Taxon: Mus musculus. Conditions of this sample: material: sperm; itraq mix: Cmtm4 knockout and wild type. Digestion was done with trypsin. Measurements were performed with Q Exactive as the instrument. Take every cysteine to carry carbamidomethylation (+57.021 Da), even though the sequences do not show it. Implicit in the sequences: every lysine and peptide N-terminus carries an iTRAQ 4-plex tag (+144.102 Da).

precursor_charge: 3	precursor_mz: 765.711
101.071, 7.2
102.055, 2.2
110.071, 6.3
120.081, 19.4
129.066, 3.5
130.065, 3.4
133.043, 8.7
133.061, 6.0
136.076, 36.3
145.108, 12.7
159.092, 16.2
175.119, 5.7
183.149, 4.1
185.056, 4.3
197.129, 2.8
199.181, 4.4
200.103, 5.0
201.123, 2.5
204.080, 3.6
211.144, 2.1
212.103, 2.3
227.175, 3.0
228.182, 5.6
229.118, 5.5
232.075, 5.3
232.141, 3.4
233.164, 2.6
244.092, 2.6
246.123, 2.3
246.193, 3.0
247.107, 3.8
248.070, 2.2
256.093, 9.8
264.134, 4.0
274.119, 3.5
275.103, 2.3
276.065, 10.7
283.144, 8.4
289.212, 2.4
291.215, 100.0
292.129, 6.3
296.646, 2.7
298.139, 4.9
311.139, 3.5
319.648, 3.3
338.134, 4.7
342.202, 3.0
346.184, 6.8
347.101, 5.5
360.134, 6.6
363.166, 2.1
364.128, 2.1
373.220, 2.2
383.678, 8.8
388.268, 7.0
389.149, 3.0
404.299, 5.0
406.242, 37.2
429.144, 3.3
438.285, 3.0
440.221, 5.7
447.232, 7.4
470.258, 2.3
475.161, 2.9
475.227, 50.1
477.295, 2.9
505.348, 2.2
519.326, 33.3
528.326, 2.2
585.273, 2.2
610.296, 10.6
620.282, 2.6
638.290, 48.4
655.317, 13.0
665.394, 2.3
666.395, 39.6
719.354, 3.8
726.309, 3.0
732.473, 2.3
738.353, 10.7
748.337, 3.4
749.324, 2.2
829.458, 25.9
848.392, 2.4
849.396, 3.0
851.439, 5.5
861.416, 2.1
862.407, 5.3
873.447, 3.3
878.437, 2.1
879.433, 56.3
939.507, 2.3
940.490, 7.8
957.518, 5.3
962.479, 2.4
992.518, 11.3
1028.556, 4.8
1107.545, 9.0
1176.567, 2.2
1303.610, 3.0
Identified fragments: immonium Q at 101.071, immonium E at 102.055, immonium F at 120.081, immonium C(cam) at 133.043, immonium Y at 136.076, intact tag at 145.108, LI-28 internal at 199.181, AQ internal at 200.103, ID-28 internal at 201.123, CA-28 internal at 204.080, LI internal at 227.175, ID internal at 229.118, CA internal at 232.075, b1 at 232.141, NE internal at 244.092, DC-28 internal at 248.070, YQ-28 internal at 264.134, DC internal at 276.065, YF-28 internal at 283.144, y1 at 291.215, YQ internal at 292.129, YF internal at 311.139, LID internal at 342.202, b2 at 346.184, DCA internal at 347.101, CAQ internal at 360.134, AQY internal at 363.166, IDC internal at 389.149, y2 at 406.242, a3 at 447.232, y6-18(2+) at 470.258, DCAQ internal at 475.161, b3 at 475.227, y3 at 519.326, a4 at 610.296, b4-18 at 620.282, b4 at 638.290, y4 at 666.395, b5-18 at 748.337, b5-17 at 749.324, y5 at 829.458, a6 at 851.439, b6-18 at 861.416, b6-17 at 862.407, b6 at 879.433, y6-18 at 939.507, y6-17 at 940.490, y6 at 957.518, b7 at 992.518, y7 at 1028.556, b8 at 1107.545, y9 at 1303.610
Top candidate: SNEYQLIDCAQYFLDK (0.99)
Formula: C97[13C]6H155N23[15N]2O32S
Matched intensity: 76%
Bonds covered: 14 of 15
Measured neutral mass: 2294.111 Da
Stretches of unproven order: Q5-L6